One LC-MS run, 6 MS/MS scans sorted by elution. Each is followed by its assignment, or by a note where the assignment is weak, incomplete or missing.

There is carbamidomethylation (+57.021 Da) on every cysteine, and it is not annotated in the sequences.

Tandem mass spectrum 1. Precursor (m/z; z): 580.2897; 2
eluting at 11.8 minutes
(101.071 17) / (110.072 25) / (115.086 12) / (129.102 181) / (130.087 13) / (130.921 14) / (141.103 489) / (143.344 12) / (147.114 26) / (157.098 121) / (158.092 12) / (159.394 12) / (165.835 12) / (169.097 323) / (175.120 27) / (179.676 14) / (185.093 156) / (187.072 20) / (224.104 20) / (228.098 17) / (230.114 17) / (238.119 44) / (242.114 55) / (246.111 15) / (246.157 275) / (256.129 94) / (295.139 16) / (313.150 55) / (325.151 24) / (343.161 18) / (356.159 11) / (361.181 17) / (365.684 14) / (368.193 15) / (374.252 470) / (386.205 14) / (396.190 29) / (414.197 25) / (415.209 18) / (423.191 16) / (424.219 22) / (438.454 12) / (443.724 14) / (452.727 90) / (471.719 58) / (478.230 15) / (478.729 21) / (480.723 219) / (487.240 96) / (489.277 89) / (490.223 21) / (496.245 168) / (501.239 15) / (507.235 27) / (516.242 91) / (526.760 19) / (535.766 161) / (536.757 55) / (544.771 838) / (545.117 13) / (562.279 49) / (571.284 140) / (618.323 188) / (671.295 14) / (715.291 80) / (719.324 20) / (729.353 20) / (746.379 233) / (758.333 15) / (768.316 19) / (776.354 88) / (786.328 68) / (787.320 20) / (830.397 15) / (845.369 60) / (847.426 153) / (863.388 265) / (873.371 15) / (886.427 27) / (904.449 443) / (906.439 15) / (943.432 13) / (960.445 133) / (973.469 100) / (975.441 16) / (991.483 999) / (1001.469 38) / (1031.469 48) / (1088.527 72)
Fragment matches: none made
Hits: not identified

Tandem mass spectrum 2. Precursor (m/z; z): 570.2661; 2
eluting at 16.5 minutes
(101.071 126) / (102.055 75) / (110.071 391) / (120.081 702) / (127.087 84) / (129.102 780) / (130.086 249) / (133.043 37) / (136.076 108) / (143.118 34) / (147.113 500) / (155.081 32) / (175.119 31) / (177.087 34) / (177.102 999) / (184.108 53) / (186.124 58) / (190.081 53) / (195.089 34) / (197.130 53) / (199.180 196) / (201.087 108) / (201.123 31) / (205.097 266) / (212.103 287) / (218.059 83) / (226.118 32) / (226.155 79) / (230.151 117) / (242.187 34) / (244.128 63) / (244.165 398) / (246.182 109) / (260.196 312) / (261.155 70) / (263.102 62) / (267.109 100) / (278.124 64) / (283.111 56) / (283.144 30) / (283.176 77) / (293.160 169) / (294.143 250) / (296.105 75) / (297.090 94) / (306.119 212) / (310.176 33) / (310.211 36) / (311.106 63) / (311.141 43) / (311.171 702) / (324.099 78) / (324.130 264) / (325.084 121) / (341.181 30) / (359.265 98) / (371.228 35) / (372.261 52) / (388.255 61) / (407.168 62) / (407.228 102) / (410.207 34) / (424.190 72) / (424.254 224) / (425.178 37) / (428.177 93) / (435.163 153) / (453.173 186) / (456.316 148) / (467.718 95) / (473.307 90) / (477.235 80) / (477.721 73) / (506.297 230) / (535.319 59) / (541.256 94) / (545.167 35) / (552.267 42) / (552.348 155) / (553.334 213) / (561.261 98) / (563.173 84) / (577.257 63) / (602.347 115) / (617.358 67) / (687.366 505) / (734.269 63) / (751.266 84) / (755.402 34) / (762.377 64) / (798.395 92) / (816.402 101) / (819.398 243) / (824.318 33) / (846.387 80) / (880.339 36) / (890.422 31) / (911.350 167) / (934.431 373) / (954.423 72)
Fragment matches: 101.071 -> imm(Q); 102.055 -> a1; 110.071 -> imm(H); 129.102 -> y1-H2O; 130.086 -> y1-NH3; 147.113 -> y1; 242.187 -> y2-H2O; 260.196 -> y2; 306.119 -> b3-H2O; 324.130 -> b3; 371.228 -> y3-NH3; 388.255 -> y3; 425.178 -> a4; 428.177 -> internal-PSDQ; 435.163 -> b4-H2O; 453.173 -> b4; 477.235 -> y8^2; 561.261 -> precursor-H2O^2; 687.366 -> y6; 734.269 -> b7-H2O; 798.395 -> y7-H2O; 816.402 -> y7; 880.339 -> b8
Hits:
1) EGHEPSDQLK (prob. 0.90)
Bonds covered: 6 of 9; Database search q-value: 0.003

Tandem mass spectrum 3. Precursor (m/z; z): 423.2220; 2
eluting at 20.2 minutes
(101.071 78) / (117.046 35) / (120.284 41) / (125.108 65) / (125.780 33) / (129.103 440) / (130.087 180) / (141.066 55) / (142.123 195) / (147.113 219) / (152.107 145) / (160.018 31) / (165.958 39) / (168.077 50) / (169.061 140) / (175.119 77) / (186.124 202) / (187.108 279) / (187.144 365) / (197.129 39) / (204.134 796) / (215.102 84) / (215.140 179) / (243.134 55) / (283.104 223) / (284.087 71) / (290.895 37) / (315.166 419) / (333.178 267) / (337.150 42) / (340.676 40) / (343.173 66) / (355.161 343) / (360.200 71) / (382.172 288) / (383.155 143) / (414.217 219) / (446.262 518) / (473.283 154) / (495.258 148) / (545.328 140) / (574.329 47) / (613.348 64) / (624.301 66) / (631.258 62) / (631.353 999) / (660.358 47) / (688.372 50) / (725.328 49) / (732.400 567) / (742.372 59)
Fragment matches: 101.071 -> a1; 129.103 -> y1-H2O; 130.087 -> y1-NH3; 147.113 -> y1; 168.077 -> b2-H2O; 169.061 -> b2-NH3; 186.124 -> y2-H2O; 187.108 -> y2-NH3; 204.134 -> y2; 215.102 -> internal-DV; 243.134 -> internal-LE; 283.104 -> b3-H2O; 284.087 -> b3-NH3; 315.166 -> y3-H2O; 333.178 -> y3; 382.172 -> b4-H2O; 383.155 -> b4-NH3; 414.217 -> precursor-H2O^2; 446.262 -> y4; 495.258 -> b5-H2O; 545.328 -> y5; 624.301 -> b6-H2O; 660.358 -> y6
Hits:
1) QGDVLEGK (prob. 0.99)
Bonds covered: 6 of 7; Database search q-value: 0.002
Looks chimeric with: LTGTINAR (2+), giving 175.119 -> y1; 215.140 -> b2; 360.200 -> y3; 473.283 -> y4; 574.329 -> y5; 631.353 -> y6; 732.400 -> y7

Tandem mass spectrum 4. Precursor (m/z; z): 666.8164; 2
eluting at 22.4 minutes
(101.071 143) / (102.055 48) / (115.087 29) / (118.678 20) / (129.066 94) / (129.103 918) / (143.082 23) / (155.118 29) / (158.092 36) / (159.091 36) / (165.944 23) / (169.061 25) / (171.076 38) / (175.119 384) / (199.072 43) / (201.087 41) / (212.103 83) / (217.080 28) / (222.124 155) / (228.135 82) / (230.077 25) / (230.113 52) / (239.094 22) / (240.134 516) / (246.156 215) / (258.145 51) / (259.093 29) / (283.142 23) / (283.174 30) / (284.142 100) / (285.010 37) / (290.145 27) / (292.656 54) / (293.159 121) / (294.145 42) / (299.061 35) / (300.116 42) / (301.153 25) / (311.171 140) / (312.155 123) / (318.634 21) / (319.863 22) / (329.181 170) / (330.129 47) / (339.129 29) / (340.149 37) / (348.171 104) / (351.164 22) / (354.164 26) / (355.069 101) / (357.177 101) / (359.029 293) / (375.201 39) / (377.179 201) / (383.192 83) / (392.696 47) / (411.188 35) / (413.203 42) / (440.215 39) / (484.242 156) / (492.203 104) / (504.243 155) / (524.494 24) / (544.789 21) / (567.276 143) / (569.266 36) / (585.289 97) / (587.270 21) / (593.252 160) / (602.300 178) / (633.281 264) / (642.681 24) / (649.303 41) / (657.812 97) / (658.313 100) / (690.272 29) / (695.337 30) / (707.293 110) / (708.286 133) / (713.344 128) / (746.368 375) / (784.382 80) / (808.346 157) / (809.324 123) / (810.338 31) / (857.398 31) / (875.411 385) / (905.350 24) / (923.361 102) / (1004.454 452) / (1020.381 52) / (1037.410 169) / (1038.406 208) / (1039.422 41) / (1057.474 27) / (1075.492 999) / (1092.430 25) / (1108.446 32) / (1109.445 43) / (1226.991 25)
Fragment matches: 102.055 -> a1; 158.092 -> y1-NH3; 175.119 -> y1; 201.087 -> internal-AE; 240.134 -> b2-H2O; 246.156 -> y2; 258.145 -> b2; 259.093 -> internal-EE; 311.171 -> b3-H2O; 312.155 -> b3-NH3; 329.181 -> b3; 330.129 -> internal-AEE; 375.201 -> y3; 440.215 -> b4-H2O; 504.243 -> y4; 569.266 -> b5-H2O; 587.270 -> b5; 602.300 -> y10^2; 633.281 -> y5; 657.812 -> precursor-H2O^2; 658.313 -> precursor-NH3^2; 746.368 -> y6; 857.398 -> y7-H2O; 875.411 -> y7; 1004.454 -> y8; 1057.474 -> y9-H2O; 1075.492 -> y9
Hits:
1) EKAEEIEEEAR (prob. 0.99)
Bonds covered: 10 of 10; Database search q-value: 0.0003

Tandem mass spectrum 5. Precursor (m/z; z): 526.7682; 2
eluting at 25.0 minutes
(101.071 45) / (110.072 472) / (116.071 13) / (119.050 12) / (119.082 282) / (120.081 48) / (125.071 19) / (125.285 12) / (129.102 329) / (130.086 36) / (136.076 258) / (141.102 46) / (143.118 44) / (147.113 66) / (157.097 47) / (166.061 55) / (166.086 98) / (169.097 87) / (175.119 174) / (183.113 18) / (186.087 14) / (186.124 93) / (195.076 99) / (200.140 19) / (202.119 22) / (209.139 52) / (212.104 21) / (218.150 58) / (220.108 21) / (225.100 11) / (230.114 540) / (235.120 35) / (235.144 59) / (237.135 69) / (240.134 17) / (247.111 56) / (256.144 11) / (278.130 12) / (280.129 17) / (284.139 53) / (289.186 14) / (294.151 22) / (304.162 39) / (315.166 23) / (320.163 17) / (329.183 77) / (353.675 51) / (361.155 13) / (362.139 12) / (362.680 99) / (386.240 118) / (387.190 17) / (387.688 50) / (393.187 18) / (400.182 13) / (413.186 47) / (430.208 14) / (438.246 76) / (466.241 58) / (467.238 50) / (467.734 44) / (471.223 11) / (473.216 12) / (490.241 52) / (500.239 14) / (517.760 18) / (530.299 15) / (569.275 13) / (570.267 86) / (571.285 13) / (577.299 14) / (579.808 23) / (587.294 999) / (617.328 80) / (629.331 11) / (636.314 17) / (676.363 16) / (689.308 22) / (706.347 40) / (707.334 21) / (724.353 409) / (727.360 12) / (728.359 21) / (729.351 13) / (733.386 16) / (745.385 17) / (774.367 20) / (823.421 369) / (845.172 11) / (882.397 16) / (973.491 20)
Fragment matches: 101.071 -> imm(Q); 110.072 -> imm(H); 175.119 -> y1; 202.119 -> a2; 209.139 -> internal-VH-CO; 212.104 -> b2-H2O; 230.114 -> b2; 235.120 -> internal-HP; 237.135 -> internal-VH; 256.144 -> internal-PW-CO; 284.139 -> internal-PW; 294.151 -> y4^2; 304.162 -> y2; 329.183 -> b3; 353.675 -> y5-H2O^2; 362.680 -> y5^2; 438.246 -> a4; 466.241 -> b4; 467.238 -> y7-H2O^2; 467.734 -> y7-NH3^2; 473.216 -> y3-NH3; 490.241 -> y3; 517.760 -> precursor-H2O^2; 570.267 -> y4-NH3; 587.294 -> y4; 706.347 -> y5-H2O; 724.353 -> y5; 823.421 -> y6
Hits:
1) TQVHPWER (prob. 0.99)
Bonds covered: 6 of 7; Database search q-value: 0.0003

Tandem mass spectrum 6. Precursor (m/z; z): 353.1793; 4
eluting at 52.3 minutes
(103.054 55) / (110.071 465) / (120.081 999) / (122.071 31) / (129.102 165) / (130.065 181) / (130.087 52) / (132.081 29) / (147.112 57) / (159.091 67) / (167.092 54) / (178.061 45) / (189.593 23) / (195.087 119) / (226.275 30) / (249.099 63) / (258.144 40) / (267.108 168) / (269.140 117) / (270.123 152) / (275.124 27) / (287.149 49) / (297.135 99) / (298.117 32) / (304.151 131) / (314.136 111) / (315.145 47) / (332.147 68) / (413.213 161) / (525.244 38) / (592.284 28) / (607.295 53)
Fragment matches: 110.071 -> imm(H); 120.081 -> imm(F); 129.102 -> y1-H2O; 130.087 -> y1-NH3; 147.112 -> y1; 159.091 -> imm(W); 167.092 -> internal-GH-CO; 195.087 -> internal-GH; 249.099 -> internal-HE-H2O; 258.144 -> y2-H2O; 267.108 -> internal-HE; 275.124 -> internal-HH; 287.149 -> a2; 297.135 -> b2-H2O; 298.117 -> b2-NH3; 304.151 -> y5^2; 315.145 -> b2; 332.147 -> internal-GHH; 413.213 -> y3; 525.244 -> b4-H2O; 607.295 -> y5
Hits:
1) QWIDFIGHHEK (prob. 0.90)
Bonds covered: 4 of 10; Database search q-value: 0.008

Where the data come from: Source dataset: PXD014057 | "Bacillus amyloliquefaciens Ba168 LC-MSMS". The sample comes from Bacillus amyloliquefaciens. Shotgun proteomic profiling of the secreted proteins of the biocontrol strain Bacillus amyloliquefaciens Ba168 to identify antimicrobial proteins active against apple blue mold (Penicillium expansum). A single culture supernatant protein sample was analysed; no comparative groups. Sample details: strain: Ba168 (CGMCC 6462); material: culture supernatant proteins; medium: inorganic nitrogen medium (glucose, ammonium sulfate); time: 72 h; extract: ammonium sulfate precipitate, tryptic digest. The sample was digested using trypsin. MS/MS acquired on Q Exactive.